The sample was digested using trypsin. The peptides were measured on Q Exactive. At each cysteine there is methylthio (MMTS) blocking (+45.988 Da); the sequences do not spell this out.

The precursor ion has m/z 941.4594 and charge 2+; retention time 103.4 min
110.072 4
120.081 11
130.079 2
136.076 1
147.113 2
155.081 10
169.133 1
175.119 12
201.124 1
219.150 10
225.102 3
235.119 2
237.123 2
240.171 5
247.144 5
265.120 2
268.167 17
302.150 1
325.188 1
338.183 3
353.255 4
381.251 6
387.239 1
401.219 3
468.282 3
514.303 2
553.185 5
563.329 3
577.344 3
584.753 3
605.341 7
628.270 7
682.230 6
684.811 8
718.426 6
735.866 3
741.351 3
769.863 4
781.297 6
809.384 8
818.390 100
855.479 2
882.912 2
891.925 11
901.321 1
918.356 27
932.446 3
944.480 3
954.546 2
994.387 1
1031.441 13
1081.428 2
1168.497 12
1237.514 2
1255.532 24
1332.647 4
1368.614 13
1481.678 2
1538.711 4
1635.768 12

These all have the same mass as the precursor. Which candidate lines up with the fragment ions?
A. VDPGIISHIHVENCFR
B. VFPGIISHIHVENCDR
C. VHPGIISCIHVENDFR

Answer: B (VFPGIISHIHVENCDR). b and y ions that find a matching peak: 2 for A, 21 for B and 2 for C.

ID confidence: 0.99
Peak assignments: 175.119 -> y1, 553.185 -> y4, 682.230 -> y5, 781.297 -> y6, 918.356 -> y7, 1031.441 -> y8, 1168.497 -> y9, 584.753 -> y9++, 1255.532 -> y10, 628.270 -> y10++, 1368.614 -> y11, 684.811 -> y11++, 741.351 -> y12++, 1538.711 -> y13, 769.863 -> y13++, 1635.768 -> y14, 818.390 -> y14++, 891.925 -> y15++, 247.144 -> b2, 401.219 -> b4, 514.303 -> b5, 901.321 -> y7-NH3, 1237.514 -> y10-H2O, 809.384 -> y14-H2O++, 882.912 -> y15-H2O++, 219.150 -> a2, 932.446 -> precursor-H2O++, 155.081 -> internal PG, 201.124 -> internal IS, 268.167 -> internal PGI, 302.150 -> internal FPG, 338.183 -> internal ISH, 381.251 -> internal PGII, 468.282 -> internal PGIIS, 605.341 -> internal PGIISH, 110.072 -> immonium H, 120.081 -> immonium F